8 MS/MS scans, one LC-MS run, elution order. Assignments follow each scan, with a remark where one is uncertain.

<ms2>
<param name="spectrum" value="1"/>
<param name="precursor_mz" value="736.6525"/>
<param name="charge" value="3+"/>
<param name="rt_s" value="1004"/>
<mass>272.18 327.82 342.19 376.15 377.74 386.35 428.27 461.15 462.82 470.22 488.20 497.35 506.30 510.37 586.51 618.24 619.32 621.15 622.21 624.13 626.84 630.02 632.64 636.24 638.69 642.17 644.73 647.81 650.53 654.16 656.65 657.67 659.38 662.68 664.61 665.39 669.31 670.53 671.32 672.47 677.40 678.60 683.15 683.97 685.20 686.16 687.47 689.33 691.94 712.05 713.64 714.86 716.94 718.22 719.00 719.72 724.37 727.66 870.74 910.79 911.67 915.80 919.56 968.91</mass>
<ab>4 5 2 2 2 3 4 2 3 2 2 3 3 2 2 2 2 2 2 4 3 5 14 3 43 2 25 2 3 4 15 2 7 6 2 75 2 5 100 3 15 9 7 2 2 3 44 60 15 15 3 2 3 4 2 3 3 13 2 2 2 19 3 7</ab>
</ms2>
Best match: (tmt)-RPAEATS(ph)S(ph)PTS(ph)PERPR
P(correct): 30%
Not ruled out: (tmt)-RPAEAT(ph)SS(ph)PTS(ph)PERPR - 20%; (tmt)-RPAEAT(ph)S(ph)S(ph)PTSPERPR - 10%; (tmt)-RPAEATS(ph)S(ph)PT(ph)SPERPR - 10%
Neutral mass: 2206.936 Da
Annotation for the first candidate: 272.18: y2, 510.37: y8 2+, 677.40: y10 2+, 727.66: y11 2+, 386.35: b1, 665.39: b4-H2O, 462.82: b7-H3PO4 2+

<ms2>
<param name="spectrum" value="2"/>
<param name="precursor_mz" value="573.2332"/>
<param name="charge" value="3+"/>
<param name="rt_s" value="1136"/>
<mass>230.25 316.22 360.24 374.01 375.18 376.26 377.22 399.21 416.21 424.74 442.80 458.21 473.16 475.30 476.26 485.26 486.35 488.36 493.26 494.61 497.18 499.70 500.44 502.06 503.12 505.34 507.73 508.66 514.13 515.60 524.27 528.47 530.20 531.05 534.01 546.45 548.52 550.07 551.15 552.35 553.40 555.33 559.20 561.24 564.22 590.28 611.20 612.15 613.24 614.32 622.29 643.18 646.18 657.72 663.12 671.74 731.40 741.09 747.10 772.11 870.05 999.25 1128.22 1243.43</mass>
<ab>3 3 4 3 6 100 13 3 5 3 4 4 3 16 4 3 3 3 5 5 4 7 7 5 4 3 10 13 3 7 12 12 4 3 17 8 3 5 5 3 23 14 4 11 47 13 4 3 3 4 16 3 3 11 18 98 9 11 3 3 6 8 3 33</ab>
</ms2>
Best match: not identified
Neutral mass: 1716.678 Da

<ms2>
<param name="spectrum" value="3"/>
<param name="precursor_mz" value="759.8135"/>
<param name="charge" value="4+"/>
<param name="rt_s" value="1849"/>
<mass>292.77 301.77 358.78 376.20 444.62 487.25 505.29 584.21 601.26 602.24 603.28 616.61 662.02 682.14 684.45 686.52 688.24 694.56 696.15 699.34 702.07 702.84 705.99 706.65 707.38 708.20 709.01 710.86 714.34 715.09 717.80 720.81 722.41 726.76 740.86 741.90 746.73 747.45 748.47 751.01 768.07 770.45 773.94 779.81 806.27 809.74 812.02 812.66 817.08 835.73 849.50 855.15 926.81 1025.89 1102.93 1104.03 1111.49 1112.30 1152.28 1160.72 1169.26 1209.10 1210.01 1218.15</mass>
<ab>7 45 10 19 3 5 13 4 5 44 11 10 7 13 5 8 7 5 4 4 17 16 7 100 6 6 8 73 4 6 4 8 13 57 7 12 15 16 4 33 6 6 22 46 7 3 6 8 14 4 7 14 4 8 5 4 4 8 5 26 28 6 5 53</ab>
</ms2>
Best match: (tmt)-ENQSEGK(tmt)GS(ph)DS(ph)DS(ph)EGDNPEK(tmt)
P(correct): 65%
Not ruled out: (tmt)-ENQS(ph)EGK(tmt)GS(ph)DSDS(ph)EGDNPEK(tmt) - 10%; (tmt)-ENQS(ph)EGK(tmt)GSDS(ph)DS(ph)EGDNPEK(tmt) - 10%; (tmt)-ENQS(ph)EGK(tmt)GS(ph)DS(ph)DSEGDNPEK(tmt) - 5%
Protein: Vacuolar protein sorting-associated protein 4A (VPS4A, Q9UN37)
Protein positions: 87-106
Neutral mass: 3035.225 Da
Annotation for the first candidate: 376.20: y1, 505.29: y2, 602.24: y3, 301.77: y3 2+, 358.78: y4 2+, 444.62: y6 2+, 812.66: y17 3+, 688.24: b4, 817.08: b5, 616.61: b7 2+, 926.81: b12 2+, 1160.72: b16 2+, 487.25: y2-H2O, 699.34: y4-NH3, 751.01: y16-H3PO4 3+, 1025.89: b14-H3PO4 2+, 1169.26: b17-H3PO4 2+ or y17-H3PO4 2+, 1218.15: b17 2+ or y17 2+, 603.28: y3 iso1

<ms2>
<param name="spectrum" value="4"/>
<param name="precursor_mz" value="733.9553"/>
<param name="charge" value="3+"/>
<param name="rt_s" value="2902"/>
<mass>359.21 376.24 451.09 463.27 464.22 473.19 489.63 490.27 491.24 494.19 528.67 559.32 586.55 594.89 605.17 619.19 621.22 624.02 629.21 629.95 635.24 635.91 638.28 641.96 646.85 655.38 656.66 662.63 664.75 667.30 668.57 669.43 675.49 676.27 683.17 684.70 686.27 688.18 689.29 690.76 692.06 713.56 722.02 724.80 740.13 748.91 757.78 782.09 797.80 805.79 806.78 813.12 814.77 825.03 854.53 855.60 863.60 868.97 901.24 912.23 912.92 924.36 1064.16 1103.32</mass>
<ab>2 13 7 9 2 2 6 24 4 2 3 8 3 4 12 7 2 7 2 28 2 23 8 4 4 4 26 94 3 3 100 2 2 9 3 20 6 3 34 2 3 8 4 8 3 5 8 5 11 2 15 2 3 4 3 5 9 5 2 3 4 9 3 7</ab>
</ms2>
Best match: (tmt)-EFVSS(ph)DES(ph)SS(ph)GENK(tmt)
P(correct): 40%
Not ruled out: (tmt)-EFVSS(ph)DES(ph)S(ph)SGENK(tmt) - 20%; (tmt)-EFVSS(ph)DESS(ph)S(ph)GENK(tmt) - 15%; (tmt)-EFVS(ph)SDES(ph)SS(ph)GENK(tmt) - 10%
Neutral mass: 2198.844 Da
Annotation for the first candidate: 376.24: y1, 490.27: y2, 619.19: y3, 676.27: y4, 605.17: b3, 1103.32: b7, 635.91: b8 2+, 629.95: b9-H3PO4 2+, 806.78: b12-H3PO4 2+, 863.60: b13-H3PO4 2+, 662.63: y9-H2O 2+ or y9-NH3 2+, 491.24: y2 iso1

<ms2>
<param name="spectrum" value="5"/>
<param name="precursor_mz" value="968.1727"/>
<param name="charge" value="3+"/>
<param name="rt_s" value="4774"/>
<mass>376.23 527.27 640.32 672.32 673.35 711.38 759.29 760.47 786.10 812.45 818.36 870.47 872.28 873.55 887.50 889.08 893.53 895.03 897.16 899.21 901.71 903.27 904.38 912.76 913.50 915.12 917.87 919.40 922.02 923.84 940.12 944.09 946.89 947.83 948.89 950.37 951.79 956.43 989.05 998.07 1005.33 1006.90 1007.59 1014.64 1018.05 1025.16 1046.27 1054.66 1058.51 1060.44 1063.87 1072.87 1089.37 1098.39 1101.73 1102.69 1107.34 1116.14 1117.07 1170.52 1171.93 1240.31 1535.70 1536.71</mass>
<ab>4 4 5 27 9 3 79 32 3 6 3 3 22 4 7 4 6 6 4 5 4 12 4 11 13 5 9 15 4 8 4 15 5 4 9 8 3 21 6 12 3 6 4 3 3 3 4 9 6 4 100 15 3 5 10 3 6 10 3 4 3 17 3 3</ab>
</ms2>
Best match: (tmt)-PTVIATSTTS(ph)PTSSTTSTISPAQK(tmt)
P(correct): 60%
Not ruled out: (tmt)-PTVIATSTTSPTS(ph)STTSTISPAQK(tmt) - 10%; (tmt)-PTVIATSTTSPTSS(ph)TTSTISPAQK(tmt) - 10%; (tmt)-PTVIATSTTSPT(ph)SSTTSTISPAQK(tmt) - 5%
Protein: Nucleosome-remodeling factor subunit BPTF (BPTF, Q12830)
Protein positions: 2051-2074
Neutral mass: 2901.496 Da
Annotation for the first candidate: 376.23: y1, 672.32: y4, 759.29: y5, 872.28: y6, 1060.44: y8, 951.79: y16 2+, 527.27: b3, 640.32: b4, 711.38: b5, 812.45: b6, 1101.73: b9, 922.02: b16 2+, 1072.87: b19 2+, 1116.14: b20 2+, 903.27: y16-H3PO4 2+, 1170.52: b10-H3PO4, 1535.70: b13-H2O, 912.76: b16-H2O 2+, 1006.90: b18-H2O 2+, 1063.87: b19-H2O 2+, 956.43: y7-NH3 or b17-H2O 2+, 673.35: y4 iso1, 760.47: y5 iso1, 1102.69: b9 iso1, 1536.71: b13-H2O iso1

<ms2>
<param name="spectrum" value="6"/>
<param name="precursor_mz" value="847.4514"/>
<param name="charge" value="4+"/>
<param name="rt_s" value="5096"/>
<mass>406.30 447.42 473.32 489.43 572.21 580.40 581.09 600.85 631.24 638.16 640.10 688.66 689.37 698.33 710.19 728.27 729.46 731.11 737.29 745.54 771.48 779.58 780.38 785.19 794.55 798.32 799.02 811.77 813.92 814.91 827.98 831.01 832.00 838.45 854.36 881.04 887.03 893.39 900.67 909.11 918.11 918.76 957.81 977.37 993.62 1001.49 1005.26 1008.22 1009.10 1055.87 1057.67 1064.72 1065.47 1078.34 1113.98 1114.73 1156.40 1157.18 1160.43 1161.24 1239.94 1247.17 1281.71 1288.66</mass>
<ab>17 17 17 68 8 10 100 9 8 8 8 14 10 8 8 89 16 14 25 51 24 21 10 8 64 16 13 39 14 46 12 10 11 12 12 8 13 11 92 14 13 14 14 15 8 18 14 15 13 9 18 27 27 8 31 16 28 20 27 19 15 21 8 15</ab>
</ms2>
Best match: (tmt)-RPSQLPS(ph)PSSQLPTEAQLPPTHPGTPK(tmt)
P(correct): 90%
Not ruled out: (tmt)-RPSQLPSPSS(ph)QLPTEAQLPPTHPGTPK(tmt) - 5%
Error: -1.1 ppm
Protein: Histone-lysine N-methyltransferase 2D (KMT2D, O14686)
Protein positions: 4319-4345
Neutral mass: 3385.776 Da
Order not fixed by the main ion series: R1-Q4, P6-S7, P8-S9, S10-L12, P13-T14, P19-H22, G24-T25, P26-K27
Annotation for the first candidate: 473.32: y2, 631.24: y4, 728.27: y5, 1160.43: y9, 900.67: y15 2+, 600.85: y15 3+, 1064.72: y18 2+, 1156.40: y20 2+, 1288.66: y22 2+, 698.33: b4, 406.30: b5 2+, 893.39: b14 2+, 957.81: b15 2+, 993.62: b16 2+, 1057.67: b17 2+, 1113.98: b18 2+, 489.43: b7-H3PO4 2+, 745.54: b12-H3PO4 2+, 909.11: b15-H3PO4 2+, 581.09: y9 2+ or b9-H3PO4 2+, 1239.94: y21 2+ or y22-H3PO4 2+, 729.46: y5 iso1, 1161.24: y9 iso1

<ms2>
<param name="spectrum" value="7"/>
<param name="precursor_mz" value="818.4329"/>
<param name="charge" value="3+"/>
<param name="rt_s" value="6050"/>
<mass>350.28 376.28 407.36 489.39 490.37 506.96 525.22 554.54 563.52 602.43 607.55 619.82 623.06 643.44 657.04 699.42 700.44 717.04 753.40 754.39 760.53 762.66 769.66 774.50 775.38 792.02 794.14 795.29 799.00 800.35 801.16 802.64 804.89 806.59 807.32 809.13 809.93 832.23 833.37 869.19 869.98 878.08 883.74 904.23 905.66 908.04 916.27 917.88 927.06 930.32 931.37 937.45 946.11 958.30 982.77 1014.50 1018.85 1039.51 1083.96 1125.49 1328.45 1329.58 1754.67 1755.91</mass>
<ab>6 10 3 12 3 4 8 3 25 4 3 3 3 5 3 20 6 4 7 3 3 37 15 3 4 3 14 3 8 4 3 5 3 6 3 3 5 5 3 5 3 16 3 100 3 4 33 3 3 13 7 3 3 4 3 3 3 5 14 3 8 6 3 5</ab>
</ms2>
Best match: none found
Neutral mass: 2452.277 Da

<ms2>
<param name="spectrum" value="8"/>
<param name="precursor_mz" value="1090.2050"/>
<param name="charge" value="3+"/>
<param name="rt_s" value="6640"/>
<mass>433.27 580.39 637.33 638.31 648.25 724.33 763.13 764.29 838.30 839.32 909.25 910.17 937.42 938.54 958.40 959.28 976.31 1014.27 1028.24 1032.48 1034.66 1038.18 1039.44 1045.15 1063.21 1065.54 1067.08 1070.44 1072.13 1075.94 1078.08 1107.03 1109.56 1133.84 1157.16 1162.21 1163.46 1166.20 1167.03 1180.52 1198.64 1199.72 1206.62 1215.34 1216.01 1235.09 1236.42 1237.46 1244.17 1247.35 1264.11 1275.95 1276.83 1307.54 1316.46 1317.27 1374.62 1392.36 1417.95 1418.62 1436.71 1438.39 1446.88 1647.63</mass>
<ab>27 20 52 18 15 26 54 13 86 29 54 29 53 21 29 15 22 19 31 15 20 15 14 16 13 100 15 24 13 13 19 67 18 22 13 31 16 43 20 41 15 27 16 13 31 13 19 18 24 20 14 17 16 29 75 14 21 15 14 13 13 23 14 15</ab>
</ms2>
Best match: (tmt)-S(ph)PTSVGAFPSTSAFGQEAGEIVNSGFGK(tmt) picked at isotope +1
P(correct): 35%
Not ruled out: (tmt)-SPTS(ph)VGAFPSTSAFGQEAGEIVNSGFGK(tmt) picked at isotope +1 - 25%; (tmt)-SPT(ph)SVGAFPSTSAFGQEAGEIVNSGFGK(tmt) picked at isotope +1 - 15%
Neutral mass: 3267.593 Da (M+1 peak)
Annotation for the first candidate: 433.27: y2, 580.39: y3, 637.33: y4, 724.33: y5, 937.42: y7, 1236.42: y10, 1307.54: y11, 1436.71: y12, 1107.03: y20 2+, 1180.52: y21 2+, 1244.17: y23 2+, 909.25: b7, 1045.15: b19 2+, 1109.56: b20 2+, 1166.20: b21 2+, 1316.46: b24 2+, 1417.95: b26 2+, 1446.88: b27 2+, 1032.48: y8-H2O, 763.13: b5-H2O, 958.40: b8-H3PO4, 1157.16: b21-H2O 2+, 838.30: y6 or b6, 1206.62: b22-H2O 2+ or y22-H2O 2+, 1215.34: b22 2+ or y22 2+, 638.31: y4 iso1, 764.29: b5-H2O iso1, 910.17: b7 iso1, 938.54: y7 iso1, 959.28: b8-H3PO4 iso1, 1237.46: y10 iso1

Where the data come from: The sample was taken from Homo sapiens. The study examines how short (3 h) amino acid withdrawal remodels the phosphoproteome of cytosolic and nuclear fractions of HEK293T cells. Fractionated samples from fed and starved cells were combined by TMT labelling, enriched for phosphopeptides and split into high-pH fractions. Sample details: strain: HEK293T; material: cells; extract: phosphopeptide enrichment (Fe-NTA); fraction: 1. Protease for the digest: trypsin. Instrument: Orbitrap Fusion Lumos; fragmentation: CID. Low-resolution MS/MS; allow 0.5 m/z on fragment masses.